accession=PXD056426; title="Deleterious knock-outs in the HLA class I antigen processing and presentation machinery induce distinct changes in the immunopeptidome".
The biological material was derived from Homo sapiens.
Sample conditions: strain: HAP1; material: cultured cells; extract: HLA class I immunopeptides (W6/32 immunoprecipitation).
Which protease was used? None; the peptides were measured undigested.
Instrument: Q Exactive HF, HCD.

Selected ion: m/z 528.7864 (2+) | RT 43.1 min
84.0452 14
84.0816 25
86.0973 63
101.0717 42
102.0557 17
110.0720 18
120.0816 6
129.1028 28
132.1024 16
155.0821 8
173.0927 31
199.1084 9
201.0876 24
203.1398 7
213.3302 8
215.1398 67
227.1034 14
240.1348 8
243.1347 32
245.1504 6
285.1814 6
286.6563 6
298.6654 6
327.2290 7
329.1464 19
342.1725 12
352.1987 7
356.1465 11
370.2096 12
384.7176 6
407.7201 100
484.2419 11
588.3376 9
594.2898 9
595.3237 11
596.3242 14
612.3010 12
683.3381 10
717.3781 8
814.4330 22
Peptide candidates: {"LEPEEKQAL": "99%"}
Modifications: none; Molecular formula: C46H77N11O17; Monoisotopic mass: 1055.5499 Da; Matched intensity: 66%; Bonds covered: 5 of 8; Neutral mass: 1055.558 Da; Residues whose order the peaks leave open: L1-E2, E5-Q7
Matched peaks:
84.0452 14 imm. E-H2O
84.0816 25 imm. K-NH3
86.0973 63 imm. L/I
101.0717 42 imm. Q
102.0557 17 imm. E
110.0720 18 unassigned
120.0816 6 unassigned
129.1028 28 unassigned
132.1024 16 y1
155.0821 8 unassigned
173.0927 31 unassigned
199.1084 9 int EP-CO
201.0876 24 unassigned
203.1398 7 y2
213.3302 8 unassigned
215.1398 67 a2
227.1034 14 int EP
240.1348 8 unassigned
243.1347 32 b2
245.1504 6 unassigned
285.1814 6 unassigned
286.6563 6 unassigned
298.6654 6 unassigned
327.2290 7 unassigned
329.1464 19 unassigned
342.1725 12 unassigned
352.1987 7 unassigned
356.1465 11 int EPE
370.2096 12 unassigned
384.7176 6 unassigned
407.7201 100 y7^2+
484.2419 11 int PEEK
588.3376 9 y5
594.2898 9 unassigned
595.3237 11 unassigned
596.3242 14 unassigned
612.3010 12 int PEEKQ
683.3381 10 int PEEKQA
717.3781 8 y6
814.4330 22 y7